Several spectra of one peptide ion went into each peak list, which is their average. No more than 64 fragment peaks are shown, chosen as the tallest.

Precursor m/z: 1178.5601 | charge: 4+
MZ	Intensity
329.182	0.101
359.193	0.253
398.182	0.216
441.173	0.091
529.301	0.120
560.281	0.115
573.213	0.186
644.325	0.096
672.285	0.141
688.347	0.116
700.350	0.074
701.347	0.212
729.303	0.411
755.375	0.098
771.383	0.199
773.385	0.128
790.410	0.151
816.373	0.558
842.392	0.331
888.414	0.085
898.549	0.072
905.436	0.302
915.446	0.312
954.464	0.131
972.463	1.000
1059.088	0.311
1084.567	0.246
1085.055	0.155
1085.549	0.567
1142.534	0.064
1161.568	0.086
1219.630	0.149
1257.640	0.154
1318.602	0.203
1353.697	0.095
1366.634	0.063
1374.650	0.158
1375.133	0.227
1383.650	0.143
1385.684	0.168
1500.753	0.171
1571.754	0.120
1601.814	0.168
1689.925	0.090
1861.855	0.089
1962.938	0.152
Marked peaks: 359.193 y3; 529.301 y5; 644.325 y6; 701.347 y7; 816.373 y8; 915.446 y9; 972.463 y10; 1085.549 y11; 1257.640 y13; 1385.684 y15; 1571.754 y16; 1383.650 y38+++; 329.182 b3; 790.410 b7; 905.436 b8; 1962.938 b17; 954.464 y10-H2O; 1366.634 y26-NH3++; 773.385 b7-NH3; 888.414 b8-NH3; 1861.855 b33-NH3++; 560.281 int PYIW; 688.347 int PYIWGA
Possible sequences:
1. LTNFSNLDPDMLNKPFDPNN[Deamidated]DYSIPYIWGATAIGVN[Deamidated]GDAVDPK (confidence 0.40)
2. LTNFSNLDPDMLNKPFDPN[Deamidated]NDYSIPYIWGATAIGVN[Deamidated]GDAVDPK (confidence 0.40)
3. LTNFSNLDPDMLN[Deamidated]KPFDPNNDYSIPYIWGATAIGVN[Deamidated]GDAVDPK (confidence 0.10)
Source protein: Spermidine/putrescine-binding periplasmic protein (potD, P0AFK9)
Species: Escherichia coli

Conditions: Species of origin: Escherichia coli. Ion dissociation was performed by HCD.